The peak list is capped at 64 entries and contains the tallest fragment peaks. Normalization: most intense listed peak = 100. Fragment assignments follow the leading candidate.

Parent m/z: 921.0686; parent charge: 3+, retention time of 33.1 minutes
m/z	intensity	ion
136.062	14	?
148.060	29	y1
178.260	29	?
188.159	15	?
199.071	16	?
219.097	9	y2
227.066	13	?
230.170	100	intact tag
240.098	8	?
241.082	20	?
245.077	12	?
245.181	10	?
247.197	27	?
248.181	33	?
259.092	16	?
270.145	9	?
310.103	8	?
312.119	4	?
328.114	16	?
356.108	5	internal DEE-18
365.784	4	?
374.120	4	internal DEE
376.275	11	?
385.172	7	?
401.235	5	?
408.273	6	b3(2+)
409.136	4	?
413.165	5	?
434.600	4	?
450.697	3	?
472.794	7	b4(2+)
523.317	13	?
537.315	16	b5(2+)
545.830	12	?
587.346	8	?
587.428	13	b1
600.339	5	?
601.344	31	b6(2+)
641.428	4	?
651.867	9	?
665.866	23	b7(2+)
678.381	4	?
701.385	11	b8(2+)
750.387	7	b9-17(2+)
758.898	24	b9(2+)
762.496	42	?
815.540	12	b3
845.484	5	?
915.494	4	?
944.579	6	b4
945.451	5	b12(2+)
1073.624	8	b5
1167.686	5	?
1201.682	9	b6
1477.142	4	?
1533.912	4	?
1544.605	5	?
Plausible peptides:
1) [TMT6plex]-K[TMT6plex]VEEEQEADEEDVS[Phospho]EEEAE [99%]
Formula: C104[13C]8H176N23[15N]2O53P; Mass error: +1.7 ppm; Bond coverage: 11 of 18; Protein: Thioredoxin-related transmembrane protein 1 (TMX1, Q9H3N1); Protein positions: 234-252; Measured neutral mass: 2760.184 Da; Cleavage: one end was not made by the enzyme; Order not fixed by the main ion series: V2-E3, E10-D12, V13-E17

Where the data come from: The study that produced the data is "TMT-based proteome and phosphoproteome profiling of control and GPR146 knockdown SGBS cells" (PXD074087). Taxon: Homo sapiens. Experimental condition: strain: SGBS; material: preadipocyte cells; extract: TiO2-enriched phosphopeptides; multiplexed conditions: control and GPR146 knockdown, 3 replicates each. Enzyme used for proteolysis: trypsin. Instrument: Orbitrap Fusion Lumos; fragmentation: HCD.